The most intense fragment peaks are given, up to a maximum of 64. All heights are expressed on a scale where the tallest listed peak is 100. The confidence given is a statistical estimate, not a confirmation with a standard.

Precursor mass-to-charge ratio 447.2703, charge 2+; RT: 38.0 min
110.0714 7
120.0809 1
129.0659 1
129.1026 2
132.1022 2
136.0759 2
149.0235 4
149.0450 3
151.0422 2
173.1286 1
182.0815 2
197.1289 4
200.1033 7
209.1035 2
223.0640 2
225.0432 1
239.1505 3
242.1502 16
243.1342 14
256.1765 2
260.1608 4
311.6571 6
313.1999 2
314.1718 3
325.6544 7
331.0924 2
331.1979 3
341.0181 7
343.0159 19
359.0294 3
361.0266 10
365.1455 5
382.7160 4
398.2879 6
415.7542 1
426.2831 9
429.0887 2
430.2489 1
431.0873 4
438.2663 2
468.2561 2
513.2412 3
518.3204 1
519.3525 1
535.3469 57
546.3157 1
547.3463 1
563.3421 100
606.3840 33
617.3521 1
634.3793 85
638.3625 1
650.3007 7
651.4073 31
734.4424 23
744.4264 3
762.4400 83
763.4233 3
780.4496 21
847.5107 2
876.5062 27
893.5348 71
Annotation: 110.0714 (H immonium), 132.1022 (y1), 200.1033 (internal AQ), 209.1035 (internal HA), 239.1505 (b2-NH3), 242.1502 (y2-H2O), 243.1342 (y2-NH3), 256.1765 (b2), 260.1608 (y2), 313.1999 (b3), 314.1718 (y3-NH3), 331.1979 (y3), 398.2879 (a4), 426.2831 (b4), 438.2663 (parent-H2O 2+), 468.2561 (y4), 535.3469 (a5), 546.3157 (b5-NH3), 563.3421 (b5), 606.3840 (a6), 617.3521 (b6-NH3), 634.3793 (b6), 638.3625 (y6), 734.4424 (a7), 744.4264 (b7-H2O), 762.4400 (b7), 893.5348 (parent)
Interpretation: VRGLHAQL
Probability correct: 99%
Alternatives: n/a
Mods: none
Precursor error: +2.0 ppm
Explained intensity: 74%
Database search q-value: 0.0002
Source protein: TNFAIP3-interacting protein 2 (TNIP2, Q8NFZ5)
Protein positions: 238-245
Observed mass: 892.526 Da
Order not fixed by the main ion series: V1-R2

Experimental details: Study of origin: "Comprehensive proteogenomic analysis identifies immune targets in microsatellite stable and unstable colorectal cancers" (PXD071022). Taxonomy: Homo sapiens. Recorded for this sample: material: primary tumor tissue (colon); clinical group: colorectal adenocarcinoma; extract: HLA class I peptides (W6/32 immunoprecipitation). Peptides analyzed as is, no protease digest. Measurements were performed with Orbitrap Ascend as the instrument.